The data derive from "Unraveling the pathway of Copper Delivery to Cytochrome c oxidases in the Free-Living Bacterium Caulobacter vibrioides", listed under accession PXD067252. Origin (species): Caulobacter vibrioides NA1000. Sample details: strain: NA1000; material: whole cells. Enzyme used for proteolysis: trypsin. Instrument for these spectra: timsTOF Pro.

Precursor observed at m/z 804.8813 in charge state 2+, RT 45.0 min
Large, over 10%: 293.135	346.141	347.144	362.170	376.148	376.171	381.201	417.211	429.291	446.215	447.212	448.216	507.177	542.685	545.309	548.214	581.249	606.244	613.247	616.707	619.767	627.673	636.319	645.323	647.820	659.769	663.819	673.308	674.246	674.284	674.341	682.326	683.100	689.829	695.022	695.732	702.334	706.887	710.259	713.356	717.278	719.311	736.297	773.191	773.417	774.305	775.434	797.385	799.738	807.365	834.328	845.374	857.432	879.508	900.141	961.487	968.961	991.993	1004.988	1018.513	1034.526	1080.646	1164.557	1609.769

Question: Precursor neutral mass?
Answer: Using (m/z − 1.00728) × 2, the mass is 1607.748 Da.

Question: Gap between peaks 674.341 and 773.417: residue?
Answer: The observed gap, 99.076, agrees with the residue mass of valine (V), 99.068.

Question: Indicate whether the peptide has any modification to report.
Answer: The answer is no.

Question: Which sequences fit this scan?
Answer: MVDVFDEVEEQLR, 99%

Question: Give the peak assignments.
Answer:
1164.557,y9
674.341,y5
773.417,y6
346.141,b3
545.309,y4
689.829,y11 2+